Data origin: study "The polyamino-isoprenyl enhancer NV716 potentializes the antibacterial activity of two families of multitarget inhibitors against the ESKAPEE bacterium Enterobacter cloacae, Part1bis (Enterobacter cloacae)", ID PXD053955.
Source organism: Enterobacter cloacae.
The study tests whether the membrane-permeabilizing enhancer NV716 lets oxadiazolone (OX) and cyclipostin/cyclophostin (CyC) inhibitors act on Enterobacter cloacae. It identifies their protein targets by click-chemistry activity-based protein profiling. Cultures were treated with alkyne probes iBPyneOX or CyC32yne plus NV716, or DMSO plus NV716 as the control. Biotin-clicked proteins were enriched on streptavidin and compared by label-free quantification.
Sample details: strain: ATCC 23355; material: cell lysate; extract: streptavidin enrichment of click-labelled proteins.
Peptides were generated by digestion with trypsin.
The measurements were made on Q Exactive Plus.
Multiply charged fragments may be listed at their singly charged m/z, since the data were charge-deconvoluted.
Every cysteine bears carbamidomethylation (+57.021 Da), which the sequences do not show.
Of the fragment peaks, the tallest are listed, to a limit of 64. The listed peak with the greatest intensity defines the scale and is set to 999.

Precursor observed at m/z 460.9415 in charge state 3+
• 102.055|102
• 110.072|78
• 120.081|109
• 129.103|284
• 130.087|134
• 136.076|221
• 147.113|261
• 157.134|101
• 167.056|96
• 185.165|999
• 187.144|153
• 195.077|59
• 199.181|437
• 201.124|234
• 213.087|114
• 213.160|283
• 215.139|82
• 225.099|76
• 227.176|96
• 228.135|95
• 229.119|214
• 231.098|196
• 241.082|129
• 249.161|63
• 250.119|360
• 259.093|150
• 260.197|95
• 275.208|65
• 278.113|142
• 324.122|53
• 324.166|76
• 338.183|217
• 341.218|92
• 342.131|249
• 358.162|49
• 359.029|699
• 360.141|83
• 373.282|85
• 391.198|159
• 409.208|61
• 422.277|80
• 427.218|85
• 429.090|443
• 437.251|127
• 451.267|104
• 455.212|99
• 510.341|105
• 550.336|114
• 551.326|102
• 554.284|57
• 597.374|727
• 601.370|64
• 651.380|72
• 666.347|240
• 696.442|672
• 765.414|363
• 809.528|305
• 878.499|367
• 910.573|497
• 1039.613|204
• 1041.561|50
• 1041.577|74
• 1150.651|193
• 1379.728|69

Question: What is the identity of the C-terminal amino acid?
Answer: That is lysine (K).

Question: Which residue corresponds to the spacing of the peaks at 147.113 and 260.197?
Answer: Gap 113.084: leucine or isoleucine (L/I), residue mass 113.084.

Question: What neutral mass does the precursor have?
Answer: Subtract 1.00728 from the m/z and multiply the result by 3: 1379.803 Da.

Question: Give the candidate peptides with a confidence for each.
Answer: IVEETLVSHLLK - confident, 99%

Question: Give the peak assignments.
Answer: imm. E at 102.055 | imm. H at 110.072 | y1-H2O+ at 129.103 | y1-NH3+ at 130.087 | y1+ at 147.113 | a2+ at 185.165 | y3++ at 187.144 | b2+ at 213.160 | y2+ at 260.197 | internal VSH at 324.166 | internal SHL at 338.183 | internal EET-H2O at 342.131 | internal VEE at 358.162 | internal EET at 360.141 | y3+ at 373.282 | internal LVSH at 437.251 | internal SHLL at 451.267 | y4+ at 510.341 | b5-H2O+ at 554.284 | y5+ at 597.374 | y6+ at 696.442 | y7+ at 809.528 | y8+ at 910.573 | y9+ at 1039.613 | y10-H2O+ at 1150.651

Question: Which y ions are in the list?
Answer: y1, y2, y3, y4, y5, y6, y7, y8 and y9.